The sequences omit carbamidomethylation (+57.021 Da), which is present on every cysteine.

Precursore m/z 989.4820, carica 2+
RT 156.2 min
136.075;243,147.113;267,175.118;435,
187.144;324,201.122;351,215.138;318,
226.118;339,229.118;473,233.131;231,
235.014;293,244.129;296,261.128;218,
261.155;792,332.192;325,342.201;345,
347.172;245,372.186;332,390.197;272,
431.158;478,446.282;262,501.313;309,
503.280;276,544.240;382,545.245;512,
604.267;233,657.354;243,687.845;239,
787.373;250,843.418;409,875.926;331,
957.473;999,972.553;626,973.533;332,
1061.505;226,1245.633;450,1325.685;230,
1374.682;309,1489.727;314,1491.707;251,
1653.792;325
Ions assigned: 147.113 y(1) +K, 261.155 y(2) +N, 390.197 y(3) +E, 503.280 y(4) +L, 972.553 y(8), 1245.633 y(11) +GTD, 1374.682 y(12) +E, 687.845 y(12)++, 229.118 b(2) +LD, 342.201 b(3) +L, 604.267 b(5) +M(ox)D, 244.129 y(2)-NH3, 372.186 y(3)-H2O, 1653.792 b(15)-CH4SO, 201.122 a(2), 957.473 parent-CH4SO++
Top candidate: LDLM(ox)DEGTDAREILENK 90%
PTMs: oxidation on M4
Formula: C81H136N22O33S
Calculated mass: 1976.9361 Da
Bond coverage: 9 of 16
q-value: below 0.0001
Neutral mass: 1976.949 Da
Order not shown by the fragments: L1-D2, M4-D5, G7-D9, A10-I13

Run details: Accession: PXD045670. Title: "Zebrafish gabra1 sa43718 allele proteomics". Sampled organism(s): Danio rerio. Conditions of this sample: material: whole brain homogenate. Digestion protease: trypsin. The data come from Q Exactive.